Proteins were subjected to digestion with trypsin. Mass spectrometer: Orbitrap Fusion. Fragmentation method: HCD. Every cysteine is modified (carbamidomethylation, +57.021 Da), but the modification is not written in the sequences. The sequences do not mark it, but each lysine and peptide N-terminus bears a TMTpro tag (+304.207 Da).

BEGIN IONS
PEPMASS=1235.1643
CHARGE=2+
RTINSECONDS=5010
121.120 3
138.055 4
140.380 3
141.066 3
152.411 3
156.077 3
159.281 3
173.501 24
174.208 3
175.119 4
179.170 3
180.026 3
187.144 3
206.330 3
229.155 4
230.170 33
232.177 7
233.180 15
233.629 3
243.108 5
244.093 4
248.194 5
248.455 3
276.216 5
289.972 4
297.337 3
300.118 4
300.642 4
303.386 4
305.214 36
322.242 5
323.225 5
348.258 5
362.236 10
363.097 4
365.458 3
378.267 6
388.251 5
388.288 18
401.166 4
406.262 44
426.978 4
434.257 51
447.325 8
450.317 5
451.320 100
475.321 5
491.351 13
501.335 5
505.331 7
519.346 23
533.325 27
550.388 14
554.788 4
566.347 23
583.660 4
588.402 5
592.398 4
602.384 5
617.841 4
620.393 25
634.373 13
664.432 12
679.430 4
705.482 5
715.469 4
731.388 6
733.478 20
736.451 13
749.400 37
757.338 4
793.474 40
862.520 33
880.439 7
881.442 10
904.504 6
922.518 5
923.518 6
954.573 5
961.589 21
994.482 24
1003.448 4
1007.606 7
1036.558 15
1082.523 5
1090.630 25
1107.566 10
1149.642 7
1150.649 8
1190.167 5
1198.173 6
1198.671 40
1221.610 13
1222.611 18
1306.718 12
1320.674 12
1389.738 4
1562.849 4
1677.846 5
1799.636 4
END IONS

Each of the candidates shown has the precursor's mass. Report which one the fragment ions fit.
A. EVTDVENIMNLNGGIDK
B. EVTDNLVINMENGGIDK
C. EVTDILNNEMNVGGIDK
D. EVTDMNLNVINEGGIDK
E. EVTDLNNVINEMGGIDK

D

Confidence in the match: almost certain
Fragment matches:
244.093,NE internal
305.214,cleaved tag
406.262,a_1
434.257,b_1
451.320,y_1
505.331,a_2
533.325,b_2
566.347,y_2
634.373,b_3
679.430,y_3
731.388,b_4-H2O
736.451,y_4
749.400,b_4
793.474,y_5
880.439,b_5
904.504,y_6-H2O
922.518,y_6
994.482,b_6
1036.558,y_7
1107.566,b_7
1149.642,y_8
1150.649,y_8 isotope
1221.610,b_8
1222.611,b_8 isotope
1320.674,b_9